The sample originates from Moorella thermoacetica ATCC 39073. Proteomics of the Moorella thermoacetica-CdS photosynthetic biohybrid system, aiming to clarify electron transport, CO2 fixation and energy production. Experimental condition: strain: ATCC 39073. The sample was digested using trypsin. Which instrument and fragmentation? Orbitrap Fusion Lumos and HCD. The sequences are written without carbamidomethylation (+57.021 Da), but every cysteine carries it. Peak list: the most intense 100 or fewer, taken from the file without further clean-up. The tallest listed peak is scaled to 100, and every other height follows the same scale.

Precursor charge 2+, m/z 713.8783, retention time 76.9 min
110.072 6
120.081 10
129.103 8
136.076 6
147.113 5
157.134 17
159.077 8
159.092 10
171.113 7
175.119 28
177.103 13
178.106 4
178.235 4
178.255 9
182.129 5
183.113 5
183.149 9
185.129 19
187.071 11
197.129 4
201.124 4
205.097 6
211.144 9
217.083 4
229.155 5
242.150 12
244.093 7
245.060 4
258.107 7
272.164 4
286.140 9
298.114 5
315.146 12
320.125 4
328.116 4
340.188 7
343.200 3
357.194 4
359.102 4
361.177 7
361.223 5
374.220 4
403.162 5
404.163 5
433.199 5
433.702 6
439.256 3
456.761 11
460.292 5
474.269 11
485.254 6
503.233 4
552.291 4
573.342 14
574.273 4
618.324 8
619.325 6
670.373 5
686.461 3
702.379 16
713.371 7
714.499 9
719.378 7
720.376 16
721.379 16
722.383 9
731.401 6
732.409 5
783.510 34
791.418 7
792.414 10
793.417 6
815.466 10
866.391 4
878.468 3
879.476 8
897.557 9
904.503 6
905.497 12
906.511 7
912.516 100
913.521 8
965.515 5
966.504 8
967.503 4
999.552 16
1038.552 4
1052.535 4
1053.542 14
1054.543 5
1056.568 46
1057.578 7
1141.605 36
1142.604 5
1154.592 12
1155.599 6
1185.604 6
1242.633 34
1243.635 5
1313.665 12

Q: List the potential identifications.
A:
- LAGEGSPLEVLADR [0.99]

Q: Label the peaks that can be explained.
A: 157.134 a2, 175.119 y1, 185.129 b2, 242.150 b3, 244.093 int(GEG), 258.107 int(AGE), 340.188 int(PLE), 439.256 int(PLEV), 456.761 y8^2, 474.269 y4, 573.342 y5, 702.379 y6, 815.466 y7, 912.516 y8, 913.521 y8 isotope, 999.552 y9, 1038.552 y10-18, 1056.568 y10, 1057.578 y10 isotope, 1185.604 y11, 1242.633 y12, 1243.635 y12 isotope, 1313.665 y13

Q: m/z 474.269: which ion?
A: For m/z 474.269, the assignment is y4: the last 4 residues (LADR), charge 1+.

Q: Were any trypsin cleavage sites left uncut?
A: Count: 0.

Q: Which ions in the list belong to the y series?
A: y1, y4, y5, y6, y7, y8, y9, y10, y11, y12 and y13.

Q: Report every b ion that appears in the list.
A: b2 and b3.